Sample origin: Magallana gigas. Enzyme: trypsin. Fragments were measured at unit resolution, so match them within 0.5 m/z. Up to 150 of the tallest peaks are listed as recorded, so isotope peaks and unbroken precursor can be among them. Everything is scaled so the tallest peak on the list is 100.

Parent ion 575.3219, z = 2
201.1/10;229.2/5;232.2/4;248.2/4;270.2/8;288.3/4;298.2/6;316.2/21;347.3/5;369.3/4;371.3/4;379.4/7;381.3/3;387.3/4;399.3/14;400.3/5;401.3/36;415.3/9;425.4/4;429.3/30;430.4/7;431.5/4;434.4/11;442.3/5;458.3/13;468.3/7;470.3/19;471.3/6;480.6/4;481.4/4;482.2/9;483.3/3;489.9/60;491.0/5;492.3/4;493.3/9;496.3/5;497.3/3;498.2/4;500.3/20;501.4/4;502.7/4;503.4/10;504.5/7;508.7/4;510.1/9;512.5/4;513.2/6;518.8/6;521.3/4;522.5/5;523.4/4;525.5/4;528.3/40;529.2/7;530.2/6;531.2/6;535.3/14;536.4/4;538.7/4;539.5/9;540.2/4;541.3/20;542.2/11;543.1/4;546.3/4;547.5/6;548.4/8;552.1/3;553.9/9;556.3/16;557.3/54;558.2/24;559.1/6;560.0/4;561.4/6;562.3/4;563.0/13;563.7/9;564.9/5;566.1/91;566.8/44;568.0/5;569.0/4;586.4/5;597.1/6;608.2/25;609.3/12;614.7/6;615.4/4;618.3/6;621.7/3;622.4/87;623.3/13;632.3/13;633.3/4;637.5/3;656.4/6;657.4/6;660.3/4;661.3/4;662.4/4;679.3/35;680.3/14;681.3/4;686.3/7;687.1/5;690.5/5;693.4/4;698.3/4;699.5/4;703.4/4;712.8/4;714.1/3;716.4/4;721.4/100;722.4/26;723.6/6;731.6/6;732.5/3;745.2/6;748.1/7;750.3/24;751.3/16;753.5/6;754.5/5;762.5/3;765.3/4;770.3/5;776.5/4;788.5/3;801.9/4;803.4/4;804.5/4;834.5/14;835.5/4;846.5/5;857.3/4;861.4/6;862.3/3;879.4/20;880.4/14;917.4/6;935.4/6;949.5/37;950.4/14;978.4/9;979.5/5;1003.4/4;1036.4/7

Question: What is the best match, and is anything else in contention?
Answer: LSDIVSTSVTK [99%]

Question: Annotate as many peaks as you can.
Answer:
- b2+, 201.1
- y2+, 248.2
- b3-H2O+, 298.2
- b3+, 316.2
- y3+, 347.3
- b4+, 429.3
- b4+ 13C, 430.4
- y4+, 434.4
- a5+, 500.3
- b5+, 528.3
- b5+ 13C, 529.2
- y5+, 535.3
- y5+ 13C, 536.4
- precursor-H2O++, 566.1
- b6+, 615.4
- y6+, 622.4
- y6+ 13C, 623.3
- b7-H2O+, 698.3
- y7-H2O+, 703.4
- b7+, 716.4
- y7+, 721.4
- y7+ 13C, 722.4
- b8+, 803.4
- y8+, 834.5
- y8+ 13C, 835.5
- y9+, 949.5
- y9+ 13C, 950.4
- b10+, 1003.4

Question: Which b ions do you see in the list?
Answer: b2, b3, b4, b5, b6, b7, b8 and b10.

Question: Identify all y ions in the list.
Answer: y2, y3, y4, y5, y6, y7, y8 and y9.

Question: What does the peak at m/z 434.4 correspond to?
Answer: That peak, m/z 434.4, is y4+: the last 4 residues (SVTK), charge 1+.

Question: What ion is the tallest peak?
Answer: That peak, m/z 721.4, is y7+: the last 7 residues (VSTSVTK), charge 1+.